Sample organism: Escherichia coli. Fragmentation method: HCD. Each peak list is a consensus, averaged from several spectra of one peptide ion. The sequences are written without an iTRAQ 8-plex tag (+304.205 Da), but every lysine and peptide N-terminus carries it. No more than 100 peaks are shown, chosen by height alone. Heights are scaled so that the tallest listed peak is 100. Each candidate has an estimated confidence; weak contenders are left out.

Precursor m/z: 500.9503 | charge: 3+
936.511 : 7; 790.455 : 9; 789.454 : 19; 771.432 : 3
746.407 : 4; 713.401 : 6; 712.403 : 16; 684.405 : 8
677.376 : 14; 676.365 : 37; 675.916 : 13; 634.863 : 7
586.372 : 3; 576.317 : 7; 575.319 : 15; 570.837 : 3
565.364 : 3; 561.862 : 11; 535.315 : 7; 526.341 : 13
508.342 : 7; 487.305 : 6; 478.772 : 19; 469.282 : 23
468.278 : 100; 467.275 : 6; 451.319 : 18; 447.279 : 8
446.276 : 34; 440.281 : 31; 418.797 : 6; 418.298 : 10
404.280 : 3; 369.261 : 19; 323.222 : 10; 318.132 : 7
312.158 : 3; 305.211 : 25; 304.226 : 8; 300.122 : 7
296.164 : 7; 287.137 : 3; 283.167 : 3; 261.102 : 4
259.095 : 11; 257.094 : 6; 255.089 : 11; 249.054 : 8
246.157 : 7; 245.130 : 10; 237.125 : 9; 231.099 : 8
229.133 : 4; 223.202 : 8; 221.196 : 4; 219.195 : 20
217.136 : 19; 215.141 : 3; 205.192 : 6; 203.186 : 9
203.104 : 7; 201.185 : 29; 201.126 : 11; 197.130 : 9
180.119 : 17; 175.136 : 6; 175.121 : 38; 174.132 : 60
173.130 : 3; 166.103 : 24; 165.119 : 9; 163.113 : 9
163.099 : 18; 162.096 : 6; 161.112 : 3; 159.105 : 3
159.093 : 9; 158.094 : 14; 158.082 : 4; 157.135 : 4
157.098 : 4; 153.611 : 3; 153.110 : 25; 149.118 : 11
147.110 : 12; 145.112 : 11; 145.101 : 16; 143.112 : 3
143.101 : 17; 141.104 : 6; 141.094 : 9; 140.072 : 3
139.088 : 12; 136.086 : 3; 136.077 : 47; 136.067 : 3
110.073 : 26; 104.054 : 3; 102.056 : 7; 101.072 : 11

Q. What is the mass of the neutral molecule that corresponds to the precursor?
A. From (m/z − 1.00728) × 3 we get 1499.829 Da.

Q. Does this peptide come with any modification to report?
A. None.

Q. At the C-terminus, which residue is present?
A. Arginine, symbol R.

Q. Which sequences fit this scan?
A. YPFLTESLAR
ID confidence: 99%

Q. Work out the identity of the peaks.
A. [(468.278, "b_1"), (136.077, "Y immonium"), (175.121, "y_1"), (676.365, "y_6"), (446.276, "y_4"), (440.281, "a_1"), (305.211, "tag ion"), (469.282, "b_1 isotope"), (789.454, "y_7"), (712.403, "b_3"), (575.319, "y_5"), (677.376, "y_6 isotope"), (158.094, "y_1-NH3"), (790.455, "y_7 isotope"), (447.279, "y_4 isotope"), (684.405, "a_3"), (102.056, "E immonium"), (300.122, "int(TES-H2O)"), (936.511, "y_8"), (246.157, "y_2"), (576.317, "y_5 isotope"), (318.132, "int(TES)"), (713.401, "b_3 isotope"), (229.133, "y_2-NH3"), (771.432, "y_7-H2O")]

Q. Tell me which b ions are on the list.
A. b1 and b3.

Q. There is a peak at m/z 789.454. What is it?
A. The peak at m/z 789.454 is y_7: the last 7 residues (LTESLAR), charge 1+.

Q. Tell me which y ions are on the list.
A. y1, y2, y4, y5, y6, y7 and y8.

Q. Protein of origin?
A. Aerobic glycerol-3-phosphate dehydrogenase (glpD, P13035), residues 406 to 415.